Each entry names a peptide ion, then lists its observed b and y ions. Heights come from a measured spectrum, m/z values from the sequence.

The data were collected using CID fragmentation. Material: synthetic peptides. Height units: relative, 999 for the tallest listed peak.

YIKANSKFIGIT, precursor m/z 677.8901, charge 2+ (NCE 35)
mz=233.150 int=30 y2
mz=277.155 int=90 b2
mz=290.171 int=20 y3
mz=383.229 int=20 y7++
mz=403.255 int=60 y4
mz=405.250 int=50 b3
mz=440.250 int=10 y8++
mz=476.287 int=160 b4
mz=533.308 int=130 b9++
mz=539.816 int=470 y10++
mz=550.324 int=40 y5
mz=561.819 int=80 b10++
mz=590.330 int=100 b5
mz=596.358 int=90 y11++
mz=618.361 int=999 b11++
mz=765.451 int=90 y7
mz=805.457 int=70 b7
mz=879.493 int=140 y8
mz=950.531 int=190 y9
mz=952.525 int=40 b8
mz=1065.609 int=140 b9
mz=1078.625 int=120 y10
mz=1122.631 int=40 b10
mz=1235.715 int=20 b11

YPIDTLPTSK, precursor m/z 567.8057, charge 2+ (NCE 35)
mz=234.145 int=30 y2
mz=261.123 int=140 b2
mz=335.193 int=10 y3
mz=374.207 int=70 b3
mz=432.245 int=240 y4
mz=437.748 int=40 y8++
mz=486.274 int=999 y9++
mz=489.234 int=110 b4
mz=545.329 int=90 y5
mz=590.282 int=20 b5
mz=646.377 int=220 y6
mz=703.366 int=90 b6
mz=761.404 int=579 y7
mz=874.488 int=549 y8
mz=901.467 int=20 b8
mz=971.541 int=110 y9
mz=988.499 int=10 b9

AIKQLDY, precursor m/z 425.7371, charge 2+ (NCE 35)
mz=182.081 int=270 y1
mz=185.128 int=280 b2
mz=297.108 int=230 y2
mz=313.223 int=20 b3
mz=335.200 int=70 b6++
mz=390.219 int=30 y6++
mz=410.192 int=50 y3
mz=441.282 int=20 b4
mz=538.251 int=200 y4
mz=554.366 int=220 b5
mz=666.346 int=999 y5
mz=669.393 int=539 b6
mz=779.430 int=10 y6

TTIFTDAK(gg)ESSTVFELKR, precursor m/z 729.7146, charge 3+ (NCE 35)
mz=303.214 int=11 y2
mz=316.187 int=43 b3
mz=346.708 int=21 y5++
mz=416.298 int=43 y3
mz=446.766 int=43 y7++
mz=463.255 int=32 b4
mz=490.282 int=21 y8++
mz=533.798 int=53 y9++
mz=545.341 int=43 y4
mz=564.303 int=32 b5
mz=598.320 int=106 y10++
mz=648.309 int=53 b11++
mz=679.330 int=32 b6
mz=692.409 int=436 y5
mz=698.833 int=53 b12++
mz=719.388 int=106 y11++
mz=750.367 int=11 b7
mz=754.907 int=266 y12++
mz=791.477 int=32 y6
mz=812.420 int=266 y13++
mz=821.902 int=32 b14++
mz=862.944 int=489 y14++
mz=886.423 int=21 b15++
mz=892.525 int=53 y7
mz=936.479 int=904 y15++
mz=942.965 int=11 b16++
mz=979.557 int=32 y8
mz=992.505 int=11 b8
mz=993.021 int=999 y16++
mz=1007.012 int=21 b17++
mz=1043.544 int=43 y17++
mz=1066.589 int=43 y9
mz=1121.547 int=11 b9
mz=1195.632 int=21 y10

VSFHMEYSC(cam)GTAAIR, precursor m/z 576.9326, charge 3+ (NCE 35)
mz=175.119 int=40 y1
mz=187.108 int=20 b2
mz=215.642 int=10 y4++
mz=266.166 int=40 y5++
mz=288.203 int=100 y2
mz=294.677 int=20 y6++
mz=301.641 int=10 b5++
mz=359.240 int=360 y3
mz=366.163 int=440 b6++
mz=374.692 int=220 y7++
mz=418.208 int=140 y8++
mz=430.277 int=539 y4
mz=447.694 int=130 b7++
mz=471.235 int=50 b4
mz=491.210 int=539 b8++
mz=499.740 int=420 y9++
mz=531.325 int=320 y5
mz=571.226 int=120 b9++
mz=588.346 int=999 y6
mz=599.736 int=170 b10++
mz=602.276 int=70 b5
mz=629.781 int=30 y11++
mz=650.260 int=360 b11++
mz=685.779 int=230 b12++
mz=698.311 int=10 y12++
mz=721.297 int=140 b13++
mz=731.318 int=370 b6
mz=748.377 int=280 y7
mz=771.845 int=120 y13++
mz=777.839 int=40 b14++
mz=815.361 int=100 y14++
mz=835.409 int=80 y8
mz=894.381 int=350 b7
mz=981.413 int=310 b8
mz=1141.444 int=70 b9
mz=1198.466 int=20 b10

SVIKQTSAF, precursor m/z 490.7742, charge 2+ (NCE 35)
mz=166.086 int=380 y1
mz=187.108 int=290 b2
mz=237.123 int=150 y2
mz=300.192 int=100 b3
mz=324.155 int=120 y3
mz=372.716 int=20 b7++
mz=397.724 int=290 y7++
mz=408.235 int=140 b8++
mz=425.203 int=40 y4
mz=428.287 int=30 b4
mz=447.258 int=10 y8++
mz=553.262 int=60 y5
mz=556.345 int=50 b5
mz=657.393 int=240 b6
mz=681.357 int=350 y6
mz=744.425 int=230 b7
mz=794.441 int=999 y7
mz=815.462 int=979 b8

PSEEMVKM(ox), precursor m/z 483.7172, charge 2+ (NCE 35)
mz=166.053 int=480 y1
mz=185.092 int=380 b2
mz=262.632 int=20 y4++
mz=294.148 int=819 y2
mz=314.135 int=250 b3
mz=391.675 int=60 y6++
mz=393.217 int=500 y3
mz=401.194 int=50 b7++
mz=435.191 int=110 y7++
mz=443.177 int=599 b4
mz=524.257 int=619 y4
mz=574.218 int=490 b5
mz=653.300 int=549 y5
mz=673.286 int=939 b6
mz=782.342 int=999 y6
mz=801.381 int=659 b7
mz=869.374 int=829 y7

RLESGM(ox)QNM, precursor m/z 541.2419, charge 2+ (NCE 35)
mz=243.637 int=10 b4++
mz=264.101 int=80 y2
mz=270.192 int=40 b2
mz=345.666 int=20 b6++
mz=392.160 int=70 y3
mz=399.235 int=220 b3
mz=409.695 int=60 b7++
mz=466.716 int=999 b8++
mz=486.267 int=150 b4
mz=596.217 int=30 y5
mz=683.249 int=140 y6
mz=690.324 int=170 b6
mz=812.291 int=50 y7
mz=818.383 int=200 b7
mz=932.425 int=100 b8

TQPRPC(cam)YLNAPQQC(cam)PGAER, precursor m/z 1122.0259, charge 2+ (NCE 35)
mz=327.166 int=16 b3
mz=483.267 int=125 b4
mz=521.740 int=16 y9++
mz=529.273 int=297 y5
mz=565.774 int=16 b9++
mz=580.320 int=31 b5
mz=689.304 int=94 y6
mz=713.848 int=31 b12++
mz=740.351 int=31 b6
mz=752.354 int=16 y13++
mz=817.362 int=78 y7
mz=857.893 int=31 b14++
mz=880.896 int=125 y15++
mz=903.414 int=125 b7
mz=945.421 int=78 y8
mz=958.946 int=31 y16++
mz=1007.473 int=593 y17++
mz=1016.498 int=78 b8
mz=1034.970 int=62 b18++
mz=1042.474 int=827 y9
mz=1071.502 int=47 y18++
mz=1113.511 int=999 y10
mz=1130.541 int=172 b9
mz=1201.578 int=453 b10
mz=1227.553 int=265 y11
mz=1298.631 int=31 b11
mz=1340.638 int=172 y12
mz=1426.690 int=125 b12
mz=1503.701 int=140 y13
mz=1554.748 int=187 b13
mz=1663.732 int=31 y14
mz=1714.779 int=219 b14
mz=1760.784 int=578 y15
mz=1939.890 int=31 b17

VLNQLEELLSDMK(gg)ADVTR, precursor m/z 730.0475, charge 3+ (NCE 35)
mz=213.160 int=20 b2
mz=245.635 int=10 y4++
mz=276.167 int=50 y2
mz=327.203 int=30 b3
mz=375.235 int=60 y3
mz=402.222 int=40 y6++
mz=455.261 int=40 b4
mz=467.742 int=120 y7++
mz=490.262 int=90 y4
mz=525.256 int=90 y8++
mz=561.299 int=160 y5
mz=568.345 int=170 b5
mz=625.314 int=120 y10++
mz=681.856 int=140 y11++
mz=697.388 int=190 b6
mz=746.377 int=80 y12++
mz=803.437 int=70 y6
mz=810.898 int=380 y13++
mz=814.422 int=20 b13++
mz=826.430 int=80 b7
mz=849.940 int=30 b14++
mz=867.441 int=270 y14++
mz=907.454 int=30 b15++
mz=931.470 int=220 y15++
mz=934.477 int=50 y7
mz=939.515 int=60 b8
mz=956.988 int=10 b16++
mz=988.491 int=999 y16++
mz=1007.512 int=20 b17++
mz=1045.033 int=100 y17++
mz=1049.504 int=50 y8
mz=1052.599 int=60 b9
mz=1136.536 int=70 y9
mz=1139.631 int=20 b10
mz=1249.620 int=20 y10
mz=1254.658 int=10 b11